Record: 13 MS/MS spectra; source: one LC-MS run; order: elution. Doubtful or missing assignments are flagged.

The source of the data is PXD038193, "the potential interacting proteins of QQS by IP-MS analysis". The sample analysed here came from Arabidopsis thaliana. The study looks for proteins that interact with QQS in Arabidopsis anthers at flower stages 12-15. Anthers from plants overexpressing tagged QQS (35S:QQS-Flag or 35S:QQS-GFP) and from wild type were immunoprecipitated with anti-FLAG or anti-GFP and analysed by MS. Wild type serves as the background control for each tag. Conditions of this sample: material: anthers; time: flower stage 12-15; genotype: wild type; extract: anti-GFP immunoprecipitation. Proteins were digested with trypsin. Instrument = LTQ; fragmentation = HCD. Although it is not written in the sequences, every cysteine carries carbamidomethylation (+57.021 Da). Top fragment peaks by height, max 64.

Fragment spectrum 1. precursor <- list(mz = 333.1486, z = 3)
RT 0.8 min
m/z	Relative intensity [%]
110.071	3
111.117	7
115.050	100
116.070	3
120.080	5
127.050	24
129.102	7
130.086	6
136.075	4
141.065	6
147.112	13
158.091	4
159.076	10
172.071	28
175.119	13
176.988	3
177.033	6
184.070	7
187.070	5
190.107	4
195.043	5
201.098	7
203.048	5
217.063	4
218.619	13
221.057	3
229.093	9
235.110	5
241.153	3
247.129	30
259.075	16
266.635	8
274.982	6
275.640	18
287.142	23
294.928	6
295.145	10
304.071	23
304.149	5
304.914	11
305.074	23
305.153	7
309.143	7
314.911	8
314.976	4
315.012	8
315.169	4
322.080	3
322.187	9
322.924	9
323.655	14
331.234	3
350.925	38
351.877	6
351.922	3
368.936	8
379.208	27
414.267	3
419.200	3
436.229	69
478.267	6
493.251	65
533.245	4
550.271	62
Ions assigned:
- 175.12: y1 +R
- 436.23: y4 +FGG
- 218.62: y4 2+
- 493.25: y5 +G
- 247.13: y5 2+
- 550.27: y6 +G
- 275.64: y6 2+
- 304.15: y7 2+ +G
- 158.09: y1-NH3
- 419.20: y4-NH3
- 533.25: y6-NH3
- 172.07: GGG internal
- 120.08: F immonium
Match: WDSGGGFGGR picked at isotope +2 (80%); or another sequence or form (20%)

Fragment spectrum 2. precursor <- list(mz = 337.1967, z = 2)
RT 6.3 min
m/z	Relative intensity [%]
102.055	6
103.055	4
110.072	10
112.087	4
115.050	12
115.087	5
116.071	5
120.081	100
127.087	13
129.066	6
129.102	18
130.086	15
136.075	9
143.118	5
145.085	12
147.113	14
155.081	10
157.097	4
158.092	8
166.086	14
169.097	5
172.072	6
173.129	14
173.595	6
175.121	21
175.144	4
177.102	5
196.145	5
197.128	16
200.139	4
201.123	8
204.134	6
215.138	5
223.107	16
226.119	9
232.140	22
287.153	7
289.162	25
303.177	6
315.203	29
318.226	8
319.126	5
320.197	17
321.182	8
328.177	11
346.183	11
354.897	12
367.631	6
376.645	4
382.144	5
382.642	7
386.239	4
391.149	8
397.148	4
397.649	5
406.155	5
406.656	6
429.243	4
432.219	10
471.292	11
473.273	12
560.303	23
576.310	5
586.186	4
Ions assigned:
- 147.11: y1 +K
- 315.20: y3 +PA
- 386.24: y4 +A
- 473.27: y5 +S
- 560.30: y6 +S
- 201.12: b2 +LS
- 129.10: y1-H2O
- 130.09: y1-NH3
- 200.14: y2-H2O
- 173.13: a2
Match: LSSAPAK (99%)
PTMs: none

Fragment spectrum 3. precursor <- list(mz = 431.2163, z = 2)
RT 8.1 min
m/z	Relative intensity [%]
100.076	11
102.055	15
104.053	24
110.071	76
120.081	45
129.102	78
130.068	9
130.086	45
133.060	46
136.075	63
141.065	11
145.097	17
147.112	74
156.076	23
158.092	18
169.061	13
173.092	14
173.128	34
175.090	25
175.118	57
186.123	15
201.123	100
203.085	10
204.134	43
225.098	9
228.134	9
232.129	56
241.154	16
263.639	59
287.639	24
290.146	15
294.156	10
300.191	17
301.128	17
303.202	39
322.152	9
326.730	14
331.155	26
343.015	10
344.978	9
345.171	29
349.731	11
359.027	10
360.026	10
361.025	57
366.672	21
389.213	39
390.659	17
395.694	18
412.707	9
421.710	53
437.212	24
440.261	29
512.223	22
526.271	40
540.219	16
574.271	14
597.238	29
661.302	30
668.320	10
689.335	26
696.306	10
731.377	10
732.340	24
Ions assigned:
- 147.11: y1 +K
- 303.20: y3 +GV
- 440.26: y4 +H
- 731.38: y7 +GSF
- 129.10: y1-H2O
- 130.09: y1-NH3
- 169.06: b2-H2O
- 540.22: b5-H2O
- 597.24: b6-H2O
- 696.31: b7-H2O
- 102.06: a1
- 421.71: prec-H2O 2+
- 294.16: HGV internal
- 110.07: H immonium
- 120.08: F immonium
Match: EGSFHGVK picked at isotope +1 (98%)
PTMs: none

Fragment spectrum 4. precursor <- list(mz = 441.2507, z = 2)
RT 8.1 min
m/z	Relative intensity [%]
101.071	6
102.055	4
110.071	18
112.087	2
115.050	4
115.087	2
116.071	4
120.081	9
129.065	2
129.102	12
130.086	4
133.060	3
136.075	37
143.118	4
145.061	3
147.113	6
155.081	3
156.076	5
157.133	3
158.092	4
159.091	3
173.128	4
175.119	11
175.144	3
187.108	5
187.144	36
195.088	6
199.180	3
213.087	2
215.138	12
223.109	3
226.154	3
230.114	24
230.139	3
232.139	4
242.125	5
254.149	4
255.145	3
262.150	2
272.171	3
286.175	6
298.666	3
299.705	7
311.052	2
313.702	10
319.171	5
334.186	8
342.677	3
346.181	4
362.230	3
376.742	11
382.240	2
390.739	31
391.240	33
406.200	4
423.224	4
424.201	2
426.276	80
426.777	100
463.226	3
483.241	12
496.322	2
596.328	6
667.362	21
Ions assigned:
- 175.12: y1 +R
- 232.14: y2 +G
- 346.18: y3 +N
- 483.24: y4 +H
- 242.13: y4 2+
- 596.33: y5 +I
- 298.67: y5 2+
- 667.36: y6 +A
- 334.19: y6 2+
- 215.14: b2 +TI
- 286.18: b3 +A
- 158.09: y1-NH3
- 187.14: a2
- 110.07: H immonium
- 112.09: R-NH3 immonium
Match: TIAIHNGR (99%)
PTMs: none | Peptide ends: one end was not made by the enzyme

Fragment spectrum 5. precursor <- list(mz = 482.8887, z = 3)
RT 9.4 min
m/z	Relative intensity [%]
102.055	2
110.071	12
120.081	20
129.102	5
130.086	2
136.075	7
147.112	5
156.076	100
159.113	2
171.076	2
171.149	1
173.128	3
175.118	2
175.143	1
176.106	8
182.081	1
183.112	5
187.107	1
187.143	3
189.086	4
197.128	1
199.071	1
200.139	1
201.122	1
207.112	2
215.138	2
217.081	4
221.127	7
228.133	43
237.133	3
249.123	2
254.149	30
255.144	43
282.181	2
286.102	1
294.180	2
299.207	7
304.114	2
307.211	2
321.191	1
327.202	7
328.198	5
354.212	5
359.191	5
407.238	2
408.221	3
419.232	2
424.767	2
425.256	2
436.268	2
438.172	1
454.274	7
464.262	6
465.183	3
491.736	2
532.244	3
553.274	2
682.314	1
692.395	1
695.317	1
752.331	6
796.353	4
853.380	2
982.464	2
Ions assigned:
- 147.11: y1 +K
- 359.19: y3 +PD
- 553.27: y5 +GH
- 682.31: y6 +E
- 796.35: y7 +N
- 982.46: y9 +SV
- 491.74: y9 2+
- 249.12: b2 +FT
- 129.10: y1-H2O
- 130.09: y1-NH3
- 221.13: a2
- 102.06: E immonium
- 110.07: H immonium
- 120.08: F immonium
Match: FTSESVNEGHPDK (90%)
PTMs: none | Peptide ends: one end was not made by the enzyme

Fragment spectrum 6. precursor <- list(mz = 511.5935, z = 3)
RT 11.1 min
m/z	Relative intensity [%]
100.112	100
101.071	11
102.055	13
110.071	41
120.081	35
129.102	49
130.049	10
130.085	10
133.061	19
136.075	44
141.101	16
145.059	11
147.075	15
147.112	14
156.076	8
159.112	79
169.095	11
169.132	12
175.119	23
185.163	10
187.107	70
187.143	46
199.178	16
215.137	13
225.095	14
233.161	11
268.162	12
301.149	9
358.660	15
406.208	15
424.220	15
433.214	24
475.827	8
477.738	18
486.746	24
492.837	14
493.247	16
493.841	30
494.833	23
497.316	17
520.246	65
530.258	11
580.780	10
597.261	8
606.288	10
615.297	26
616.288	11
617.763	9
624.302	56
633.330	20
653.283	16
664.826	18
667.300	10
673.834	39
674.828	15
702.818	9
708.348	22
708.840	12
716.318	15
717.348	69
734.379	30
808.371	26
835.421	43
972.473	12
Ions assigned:
- 175.12: y1 +R
- 433.21: y5
- 520.25: y6 +S
- 633.33: y7 +I
- 734.38: y8 +T
- 835.42: y9 +T
- 972.47: y10 +H
- 486.75: y10 2+
- 530.26: y11 2+ +S
- 580.78: y12 2+ +T
- 624.30: y13 2+ +S
- 673.83: y14 2+ +V
- 717.35: y15 2+ +S
- 187.11: b2 +VS
- 477.74: y10-H2O 2+
- 615.30: y13-H2O 2+
- 664.83: y14-H2O 2+
- 708.35: y15-H2O 2+
- 708.84: y15-NH3 2+
- 169.10: b2-H2O
- 268.16: b3-H2O
- 159.11: a2
- 145.06: SG internal
- 187.14: TI-CO internal
- 215.14: TI internal
- 225.10: SH internal
- 110.07: H immonium
Match: VSVSTSHTTISGGGSR (99%)
PTMs: none | Peptide ends: one end was not made by the enzyme

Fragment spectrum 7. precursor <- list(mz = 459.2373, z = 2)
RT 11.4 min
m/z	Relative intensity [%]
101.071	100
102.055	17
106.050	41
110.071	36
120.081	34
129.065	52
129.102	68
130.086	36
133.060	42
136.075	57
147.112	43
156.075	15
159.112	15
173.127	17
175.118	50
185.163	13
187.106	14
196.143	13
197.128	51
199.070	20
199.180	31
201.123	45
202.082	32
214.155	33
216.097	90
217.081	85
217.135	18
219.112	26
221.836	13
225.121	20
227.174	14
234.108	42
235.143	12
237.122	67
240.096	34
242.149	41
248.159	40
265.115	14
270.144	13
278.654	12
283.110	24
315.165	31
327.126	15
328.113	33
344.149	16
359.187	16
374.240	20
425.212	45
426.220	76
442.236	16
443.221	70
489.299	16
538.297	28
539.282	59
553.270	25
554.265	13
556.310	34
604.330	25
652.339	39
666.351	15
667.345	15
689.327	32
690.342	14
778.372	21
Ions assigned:
- 106.05: y1 +S
- 234.11: y2 +Q
- 242.15: b2 +QI
- 443.22: b4 +SN
- 556.31: b5 +L
- 216.10: y2-H2O
- 217.08: y2-NH3
- 225.12: b2-NH3
- 425.21: b4-H2O
- 538.30: b5-H2O
- 539.28: b5-NH3
- 666.35: b6-H2O
- 667.35: b6-NH3
- 101.07: a1
- 214.16: a2
- 315.17: ISN internal
Match: QISNLQQS (99%)
PTMs: none | Peptide ends: one end was not made by the enzyme

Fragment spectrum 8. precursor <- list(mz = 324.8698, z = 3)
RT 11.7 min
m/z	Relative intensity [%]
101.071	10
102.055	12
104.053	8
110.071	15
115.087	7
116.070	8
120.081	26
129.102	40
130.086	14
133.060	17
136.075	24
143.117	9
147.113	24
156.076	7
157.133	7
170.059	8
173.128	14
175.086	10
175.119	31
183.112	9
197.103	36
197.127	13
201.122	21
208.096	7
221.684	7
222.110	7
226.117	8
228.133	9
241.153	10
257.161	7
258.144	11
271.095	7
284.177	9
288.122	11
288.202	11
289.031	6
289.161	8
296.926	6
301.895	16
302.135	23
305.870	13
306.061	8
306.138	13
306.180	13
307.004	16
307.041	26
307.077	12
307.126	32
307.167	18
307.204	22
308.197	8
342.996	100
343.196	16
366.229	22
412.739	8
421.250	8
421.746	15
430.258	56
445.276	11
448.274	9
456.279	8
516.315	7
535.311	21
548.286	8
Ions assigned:
- 147.11: y1 +K
- 445.28: y4 +AVQ
- 516.32: y5 +A
- 343.20: b3 +KDV
- 456.28: b4 +I
- 129.10: y1-H2O
- 130.09: y1-NH3
- 257.16: y2-H2O
- 258.14: y2-NH3
- 226.12: b2-H2O
- 101.07: Q immonium
Match: KDVIAAVQK picked at isotope +1 (70%); or another sequence or form (30%)

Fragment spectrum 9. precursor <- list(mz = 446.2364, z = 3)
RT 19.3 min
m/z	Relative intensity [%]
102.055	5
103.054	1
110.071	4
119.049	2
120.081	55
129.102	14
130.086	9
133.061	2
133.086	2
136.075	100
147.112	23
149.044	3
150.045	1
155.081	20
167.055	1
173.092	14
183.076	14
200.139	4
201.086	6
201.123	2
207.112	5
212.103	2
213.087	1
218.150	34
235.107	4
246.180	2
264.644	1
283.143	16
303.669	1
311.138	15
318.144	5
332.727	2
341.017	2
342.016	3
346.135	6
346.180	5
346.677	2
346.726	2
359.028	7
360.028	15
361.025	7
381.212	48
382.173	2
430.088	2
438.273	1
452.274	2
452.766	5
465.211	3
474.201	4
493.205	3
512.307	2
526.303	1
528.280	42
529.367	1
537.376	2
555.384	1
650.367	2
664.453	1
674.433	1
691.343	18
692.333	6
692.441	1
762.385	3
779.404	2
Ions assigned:
- 147.11: y1 +K
- 218.15: y2 +A
- 381.21: y3 +Y
- 528.28: y4 +F
- 264.64: y4 2+
- 691.34: y5 +Y
- 762.39: y6 +A
- 201.12: b2 +TV
- 129.10: y1-H2O
- 130.09: y1-NH3
- 200.14: y2-H2O
- 173.09: EA-CO internal
- 183.08: EA-H2O internal
- 201.09: EA internal
- 207.11: AY-CO internal
- 235.11: AY internal
- 283.14: YF-CO internal
- 311.14: YF internal
- 382.17: AYF internal
- 474.20: YFY internal
- 102.06: E immonium
- 120.08: F immonium
- 136.08: Y immonium
Match: TVNKEAYFYAK picked at isotope +3 (99%)
PTMs: none

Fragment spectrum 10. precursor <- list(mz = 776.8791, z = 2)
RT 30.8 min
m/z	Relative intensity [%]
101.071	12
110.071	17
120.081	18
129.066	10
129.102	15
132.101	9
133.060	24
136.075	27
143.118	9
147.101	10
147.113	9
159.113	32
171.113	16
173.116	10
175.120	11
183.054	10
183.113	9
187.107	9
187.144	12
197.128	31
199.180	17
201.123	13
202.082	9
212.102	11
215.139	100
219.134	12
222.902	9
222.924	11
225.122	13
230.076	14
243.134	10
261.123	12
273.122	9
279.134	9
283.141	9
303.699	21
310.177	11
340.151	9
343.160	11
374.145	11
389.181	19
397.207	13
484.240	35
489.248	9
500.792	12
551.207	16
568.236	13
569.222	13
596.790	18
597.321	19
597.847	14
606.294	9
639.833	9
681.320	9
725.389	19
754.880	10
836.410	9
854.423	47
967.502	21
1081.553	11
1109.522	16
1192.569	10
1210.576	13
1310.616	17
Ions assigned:
- 147.11: y1 +K
- 310.18: y2 +Y
- 397.21: y3 +S
- 484.24: y4 +S
- 597.32: y5 +I
- 725.39: y6 +Q
- 854.42: y7 +E
- 967.50: y8 +I
- 1081.55: y9 +N
- 1310.62: y11 +DN
- 243.13: b2 +EI
- 129.10: y1-H2O
- 836.41: y7-H2O
- 225.12: b2-H2O
- 340.15: b3-H2O
- 568.24: b5-H2O
- 569.22: b5-NH3
- 681.32: b6-H2O
- 215.14: a2
- 183.11: IS-H2O internal
- 201.12: IS internal
- 202.08: DN-CO internal
- 230.08: DN internal
- 343.16: IDN internal
- 101.07: Q immonium
- 136.08: Y immonium
Match: EIDNNIEQISSYK (99%)
PTMs: none | Peptide ends: one end was not made by the enzyme

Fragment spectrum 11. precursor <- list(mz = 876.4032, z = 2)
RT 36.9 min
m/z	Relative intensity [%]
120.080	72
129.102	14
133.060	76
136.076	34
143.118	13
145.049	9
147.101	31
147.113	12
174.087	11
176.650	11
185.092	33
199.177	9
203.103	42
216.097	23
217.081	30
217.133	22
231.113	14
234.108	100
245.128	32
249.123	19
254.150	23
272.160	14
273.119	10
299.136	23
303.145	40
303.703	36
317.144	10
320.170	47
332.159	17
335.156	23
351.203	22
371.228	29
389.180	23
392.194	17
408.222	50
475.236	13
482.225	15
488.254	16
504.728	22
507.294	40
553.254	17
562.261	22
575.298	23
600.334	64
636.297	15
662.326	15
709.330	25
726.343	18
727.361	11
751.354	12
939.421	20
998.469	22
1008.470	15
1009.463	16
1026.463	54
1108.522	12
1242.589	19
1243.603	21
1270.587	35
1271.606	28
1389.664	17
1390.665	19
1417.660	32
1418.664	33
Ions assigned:
- 133.06: y1 +N
- 234.11: y2 +T
- 335.16: y3 +T
- 482.23: y4 +F
- 726.34: y6 +PF
- 320.17: b2 +YR
- 488.25: b4 +PA
- 575.30: b5 +S
- 662.33: b6 +S
- 939.42: b8 +YN
- 1026.46: b9 +S
- 562.26: b10 2+ +P
- 1270.59: b11 +F
- 1417.66: b12 +F
- 709.33: b12 2+
- 216.10: y2-H2O
- 217.08: y2-NH3
- 317.14: y3-H2O
- 303.15: b2-NH3
- 1008.47: b9-H2O
- 504.73: b9-H2O 2+
- 553.25: b10-H2O 2+
- 998.47: a9
- 1242.59: a11
- 1389.66: a12
- 185.09: SP internal
- 203.10: TT internal
- 217.13: PF-CO internal
- 231.11: FT-H2O internal
- 245.13: PF internal
- 249.12: FT internal
- 299.14: NSP internal
- 332.16: SPF internal
- 392.19: PFF internal
- 120.08: F immonium
- 136.08: Y immonium
- 1243.60: a11 isotope
- 1390.67: a12 isotope
- 1418.66: b12 isotope
Match: YRPASSYNSPFFTTN (99%)
PTMs: none | Peptide ends: one end was not made by the enzyme

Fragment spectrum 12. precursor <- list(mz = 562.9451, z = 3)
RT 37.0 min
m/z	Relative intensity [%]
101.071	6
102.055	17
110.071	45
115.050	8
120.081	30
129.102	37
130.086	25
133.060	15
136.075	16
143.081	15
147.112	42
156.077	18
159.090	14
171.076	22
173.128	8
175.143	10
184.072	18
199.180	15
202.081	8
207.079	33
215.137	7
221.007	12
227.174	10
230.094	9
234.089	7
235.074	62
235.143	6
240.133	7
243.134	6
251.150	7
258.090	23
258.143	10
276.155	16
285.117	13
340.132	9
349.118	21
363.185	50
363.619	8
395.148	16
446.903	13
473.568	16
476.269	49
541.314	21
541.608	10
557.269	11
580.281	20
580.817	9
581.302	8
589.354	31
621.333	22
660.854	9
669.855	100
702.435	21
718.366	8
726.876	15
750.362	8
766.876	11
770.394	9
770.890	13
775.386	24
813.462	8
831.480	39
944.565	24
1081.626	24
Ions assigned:
- 147.11: y1 +K
- 276.16: y2 +E
- 363.19: y3 +S
- 476.27: y4 +L
- 589.35: y5 +I
- 702.44: y6 +L
- 831.48: y7 +E
- 944.57: y8 +I
- 1081.63: y9 +H
- 541.31: y9 2+
- 621.33: y10 2+ +C
- 669.86: y11 2+ +P
- 446.90: y11 3+
- 726.88: y12 2+ +N
- 770.39: y13 2+ +S
- 235.07: b2 +M[+15.9949]S
- 349.12: b3 +N
- 129.10: y1-H2O
- 130.09: y1-NH3
- 258.14: y2-H2O
- 813.46: y7-H2O
- 660.85: y11-H2O 2+
- 718.37: y12-NH3 2+
- 171.08: b2-CH4SO
- 285.12: b3-CH4SO
- 363.62: b6-NH3 2+
- 207.08: a2
- 541.61: prec-CH4SO 3+
- 557.27: prec-NH3 3+
- 184.07: SN-H2O internal
- 199.18: LI-CO internal
- 202.08: SN internal
- 215.14: IE-CO internal
- 227.17: LI internal
- 230.09: PC-CO internal
- 243.13: IE internal
- 251.15: HI internal
- 258.09: PC internal
- 395.15: PCH internal
- 750.36: PCHIEL internal
- 102.06: E immonium
- 110.07: H immonium
- 770.89: y13 2+ isotope
Match: M[+15.9949]SNPCHIELILSEK (99%)
PTMs: oxidation on M1 | Peptide ends: one end was not made by the enzyme

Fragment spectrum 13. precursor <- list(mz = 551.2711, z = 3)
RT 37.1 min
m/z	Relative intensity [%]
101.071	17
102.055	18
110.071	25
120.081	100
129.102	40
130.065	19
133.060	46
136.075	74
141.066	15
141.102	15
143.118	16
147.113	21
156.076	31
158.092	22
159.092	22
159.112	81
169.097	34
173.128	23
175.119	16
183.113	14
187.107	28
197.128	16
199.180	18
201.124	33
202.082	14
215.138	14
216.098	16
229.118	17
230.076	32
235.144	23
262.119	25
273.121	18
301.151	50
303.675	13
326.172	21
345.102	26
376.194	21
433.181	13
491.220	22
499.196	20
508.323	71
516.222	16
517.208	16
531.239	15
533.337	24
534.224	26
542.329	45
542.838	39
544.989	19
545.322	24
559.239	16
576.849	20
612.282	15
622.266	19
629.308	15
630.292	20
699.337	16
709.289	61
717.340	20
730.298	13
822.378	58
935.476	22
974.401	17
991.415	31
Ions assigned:
- 175.12: y1 +R
- 376.19: y3 +NS
- 491.22: y4 +D
- 622.27: y5 +M
- 709.29: y6 +S
- 822.38: y7 +L
- 187.11: b2 +SV
- 717.34: b7
- 158.09: y1-NH3
- 169.10: b2-H2O
- 699.34: b7-H2O
- 159.11: a2
Match: SVTDTNVILSMDNSR (99%)
PTMs: none | Peptide ends: one end was not made by the enzyme